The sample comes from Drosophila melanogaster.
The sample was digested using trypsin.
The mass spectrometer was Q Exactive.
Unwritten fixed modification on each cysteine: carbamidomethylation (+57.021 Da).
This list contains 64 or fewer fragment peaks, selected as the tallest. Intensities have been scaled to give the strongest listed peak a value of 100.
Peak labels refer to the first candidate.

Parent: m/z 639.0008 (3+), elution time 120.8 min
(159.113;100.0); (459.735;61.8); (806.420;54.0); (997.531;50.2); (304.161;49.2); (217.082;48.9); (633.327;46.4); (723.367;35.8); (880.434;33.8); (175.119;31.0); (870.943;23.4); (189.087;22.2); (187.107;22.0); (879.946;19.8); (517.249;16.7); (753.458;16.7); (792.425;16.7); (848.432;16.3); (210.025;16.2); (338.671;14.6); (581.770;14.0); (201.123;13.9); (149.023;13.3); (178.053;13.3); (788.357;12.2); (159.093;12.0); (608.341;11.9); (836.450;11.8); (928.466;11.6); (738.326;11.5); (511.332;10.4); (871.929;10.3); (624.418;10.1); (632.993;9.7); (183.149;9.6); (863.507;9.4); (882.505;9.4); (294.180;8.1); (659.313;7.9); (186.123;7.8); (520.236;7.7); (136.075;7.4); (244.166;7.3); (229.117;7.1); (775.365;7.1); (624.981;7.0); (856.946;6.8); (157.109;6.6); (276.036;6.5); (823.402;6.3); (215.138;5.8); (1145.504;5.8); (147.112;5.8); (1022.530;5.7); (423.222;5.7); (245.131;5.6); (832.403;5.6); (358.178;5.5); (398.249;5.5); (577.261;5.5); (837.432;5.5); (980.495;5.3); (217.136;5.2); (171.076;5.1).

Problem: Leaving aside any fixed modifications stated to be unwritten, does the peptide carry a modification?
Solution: The answer is no.

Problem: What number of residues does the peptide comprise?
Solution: It has 15 residues.

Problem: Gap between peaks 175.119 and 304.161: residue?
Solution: The match is glutamate (E): gap 129.042, residue mass 129.043.

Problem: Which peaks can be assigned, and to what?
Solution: 175.119: y1, 304.161: y2, 520.236: y4, 338.671: y5++, 459.735: y7++, 517.249: y8++, 581.770: y9++, 823.402: y13++, 879.946: y14++, 398.249: b3, 511.332: b4, 624.418: b5, 753.458: b6, 882.505: b7, 997.531: b8, 806.420: b13++, 870.943: b14++, 157.109: y1-H2O, 659.313: y5-NH3, 788.357: y6-NH3, 1145.504: y9-NH3, 980.495: b8-NH3, 632.993: p-H2O+++, 633.327: p-NH3+++, 189.087: int. SE-CO, 201.123: int. DL-CO, 217.082: int. SE, 229.117: int. DL

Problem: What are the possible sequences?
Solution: RIQLLEEDLERSEER, secure

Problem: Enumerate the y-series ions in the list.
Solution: y1, y2, y4, y5, y7, y8, y9, y13 and y14.

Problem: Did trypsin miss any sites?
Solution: 2; cleavage was missed after R1 and R11.

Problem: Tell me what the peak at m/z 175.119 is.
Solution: The ion observed at m/z 175.119 is y1. It represents the last residue (R), charge 1+.

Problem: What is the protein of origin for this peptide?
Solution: Tropomyosin-1, isoforms 33/34 (Tm1, P49455), residues 91 to 105; it is shared, with other genes numbering 3.